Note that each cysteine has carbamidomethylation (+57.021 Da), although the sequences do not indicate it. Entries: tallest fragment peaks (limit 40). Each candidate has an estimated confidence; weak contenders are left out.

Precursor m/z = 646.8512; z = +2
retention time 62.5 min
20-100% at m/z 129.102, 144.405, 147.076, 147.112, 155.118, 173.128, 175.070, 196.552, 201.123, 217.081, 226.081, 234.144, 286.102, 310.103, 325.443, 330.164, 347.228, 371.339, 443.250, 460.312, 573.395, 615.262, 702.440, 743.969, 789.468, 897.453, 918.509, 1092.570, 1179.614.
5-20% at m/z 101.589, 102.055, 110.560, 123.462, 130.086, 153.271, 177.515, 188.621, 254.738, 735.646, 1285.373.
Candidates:
1. LSSSESELLISK - high
Share of listed intensity explained: 68%
Observed mass: 1291.688 Da
Residues the ladder does not order: none
Assigned peaks: 102.055 = Imm-E; 129.102 = y1-H2O; 130.086 = y1-NH3; 147.076 = internal-SS-CO; 147.112 = y1; 173.128 = a2; 175.070 = internal-SS; 201.123 = b2; 217.081 = internal-SE; 234.144 = y2; 330.164 = internal-SEL; 347.228 = y3; 443.250 = internal-SELL; 460.312 = y4; 573.395 = y5; 702.440 = y6; 789.468 = y7; 918.509 = y8; 1092.570 = y10; 1179.614 = y11

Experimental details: Sample: Sparus aurata. Experimental condition: material: liver; trial: overcrowding; time: 54 days. Protease for the digest: trypsin. Measured on Q Exactive.